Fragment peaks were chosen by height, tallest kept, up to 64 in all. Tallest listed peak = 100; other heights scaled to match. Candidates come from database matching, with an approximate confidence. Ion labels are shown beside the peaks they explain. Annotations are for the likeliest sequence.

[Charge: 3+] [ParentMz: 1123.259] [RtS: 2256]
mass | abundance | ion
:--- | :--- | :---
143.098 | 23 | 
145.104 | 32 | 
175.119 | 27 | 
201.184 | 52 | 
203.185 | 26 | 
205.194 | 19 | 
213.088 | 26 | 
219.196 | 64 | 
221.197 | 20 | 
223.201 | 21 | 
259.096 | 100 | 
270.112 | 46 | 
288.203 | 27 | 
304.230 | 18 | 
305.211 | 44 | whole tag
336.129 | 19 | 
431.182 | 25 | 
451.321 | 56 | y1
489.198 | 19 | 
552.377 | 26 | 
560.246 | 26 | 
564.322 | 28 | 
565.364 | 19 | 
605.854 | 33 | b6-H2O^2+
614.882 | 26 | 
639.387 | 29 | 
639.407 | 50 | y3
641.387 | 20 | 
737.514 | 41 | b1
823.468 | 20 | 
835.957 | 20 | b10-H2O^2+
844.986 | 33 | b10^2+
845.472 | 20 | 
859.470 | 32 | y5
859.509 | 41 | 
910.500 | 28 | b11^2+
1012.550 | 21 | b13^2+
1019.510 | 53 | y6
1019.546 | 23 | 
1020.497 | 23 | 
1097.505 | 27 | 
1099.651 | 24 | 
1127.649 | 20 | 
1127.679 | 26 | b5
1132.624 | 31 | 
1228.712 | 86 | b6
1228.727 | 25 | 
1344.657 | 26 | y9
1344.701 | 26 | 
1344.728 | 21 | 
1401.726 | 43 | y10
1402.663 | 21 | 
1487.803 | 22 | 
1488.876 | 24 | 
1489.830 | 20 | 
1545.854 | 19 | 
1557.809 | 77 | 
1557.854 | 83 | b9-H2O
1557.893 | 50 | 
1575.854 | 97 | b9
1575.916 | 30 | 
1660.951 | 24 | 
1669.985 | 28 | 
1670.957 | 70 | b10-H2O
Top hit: (itraq8)-K(itraq8)FGGETPYSIMFGPDIC(cam)GYSTK(itraq8)
Certainty: very strong, 99%
Mods: an iTRAQ 8-plex tag on the N-terminus, an iTRAQ 8-plex tag on K1, carbamidomethylation on C17 and an iTRAQ 8-plex tag on K22
Chemical formula: C132[13C]21H235N34[15N]3O43S2
Bond coverage: 12 of 21

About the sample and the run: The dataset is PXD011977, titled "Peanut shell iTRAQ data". The origin of the sample is Arachis hypogaea. Peptides were produced with trypsin as the protease. Spectra were acquired on TripleTOF 5600.